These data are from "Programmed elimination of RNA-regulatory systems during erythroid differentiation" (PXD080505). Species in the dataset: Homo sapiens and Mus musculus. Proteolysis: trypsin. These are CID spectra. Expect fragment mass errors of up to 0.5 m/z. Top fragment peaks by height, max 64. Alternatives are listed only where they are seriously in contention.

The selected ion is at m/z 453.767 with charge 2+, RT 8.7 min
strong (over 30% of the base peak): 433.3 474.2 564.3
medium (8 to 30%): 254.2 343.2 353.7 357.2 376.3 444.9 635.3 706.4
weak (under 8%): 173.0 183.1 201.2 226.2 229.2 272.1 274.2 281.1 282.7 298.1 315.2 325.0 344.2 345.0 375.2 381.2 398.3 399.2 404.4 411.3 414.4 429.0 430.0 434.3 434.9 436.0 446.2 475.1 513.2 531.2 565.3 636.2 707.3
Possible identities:
1. VTAAMGK[+229.1629] 0.99
Intensity explained: 86%
Bonds covered: 6 of 6
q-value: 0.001
Neutral mass: 905.519 Da
Marked peaks: [(376.3, "y(1)"), (433.3, "y(2)"), (564.3, "y(3)"), (635.3, "y(4)"), (706.4, "y(5)"), (353.7, "y(5)^2+"), (404.4, "y(6)^2+"), (201.2, "b(2)"), (272.1, "b(3)"), (343.2, "b(4)"), (474.2, "b(5)"), (531.2, "b(6)"), (183.1, "b(2)-H2O"), (254.2, "b(3)-H2O"), (513.2, "b(6)-H2O"), (315.2, "a(4)"), (446.2, "a(5)"), (444.9, "precursor-H2O^2+"), (434.3, "y(2) M+1"), (475.1, "b(5) M+1"), (565.3, "y(3) M+1"), (636.2, "y(4) M+1"), (707.3, "y(5) M+1")]